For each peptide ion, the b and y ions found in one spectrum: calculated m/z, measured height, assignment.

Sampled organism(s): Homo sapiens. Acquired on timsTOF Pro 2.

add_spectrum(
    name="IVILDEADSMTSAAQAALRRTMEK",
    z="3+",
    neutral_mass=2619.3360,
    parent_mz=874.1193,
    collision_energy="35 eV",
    mz_array=[213.160,326.244,439.328,538.306,554.355,683.397,754.435,767.412,832.932,869.461,876.448,933.962,956.494,969.480,1034.001,1091.515,1148.057,1173.101,1204.599,1254.133],
    intensity_array=[0.44,0.62,0.37,0.49,0.71,0.47,0.28,0.57,0.51,0.33,0.53,0.48,0.28,0.43,0.70,0.85,0.72,0.47,1.00,0.58],
    ann=["b2","b3","b4","y9^2+","b5","b6","b7","y14^2+","y15^2+","b8","y16^2+","y17^2+","b9","y18^2+","y19^2+","y20^2+","y21^2+","b22^2+","y22^2+","y23^2+"]
)

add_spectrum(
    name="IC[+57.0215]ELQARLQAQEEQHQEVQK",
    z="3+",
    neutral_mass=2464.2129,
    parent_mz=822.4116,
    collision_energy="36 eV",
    mz_array=[448.733,503.282,556.798,631.341,715.344,768.400,785.388,797.895,871.445,875.945,911.464,975.493,981.976,1046.497,1096.032,1096.556,1112.588,1154.544,1160.061,1176.572,1440.726],
    intensity_array=[0.59,0.53,1.00,0.32,0.52,0.06,0.59,0.30,0.31,0.52,0.51,0.32,0.31,0.42,0.48,0.38,0.34,0.28,0.37,0.70,0.35],
    ann=["y7^2+","y4","b9^2+","y5","b6","y6","b13^2+","y13^2+","b7","y14^2+","y15^2+","y16^2+","b16^2+","b17^2+","b18^2+","y18^2+","b9","y9","b19^2+","y19^2+","b12"]
)

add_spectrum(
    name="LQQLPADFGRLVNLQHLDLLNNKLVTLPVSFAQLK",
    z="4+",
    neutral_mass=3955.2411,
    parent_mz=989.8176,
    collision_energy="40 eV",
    mz_array=[483.293,606.361,766.409,783.444,889.514,972.544,1002.598,1103.646,1143.142,1239.684],
    intensity_array=[0.42,0.42,0.81,0.76,0.63,0.60,0.54,0.45,0.76,1.00],
    ann=["b4","y5","b7","b14^2+","y8","b17^2+","y9","y10","b20^2+","b11"]
)

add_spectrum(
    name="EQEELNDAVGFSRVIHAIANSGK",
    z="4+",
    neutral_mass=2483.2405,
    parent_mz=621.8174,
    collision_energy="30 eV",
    mz_array=[258.108,387.151,476.246,589.330,626.860,660.367,700.394,728.905,778.439,797.426,871.471,928.492,985.034,1049.556,1169.575],
    intensity_array=[1.00,0.64,0.22,0.65,0.58,0.48,0.54,0.75,0.70,0.07,0.40,0.55,0.96,0.45,0.66],
    ann=["b2","b3","y5","y6","y12^2+","y7","y13^2+","y14^2+","y15^2+","y8","y17^2+","y18^2+","y19^2+","y20^2+","b22^2+"]
)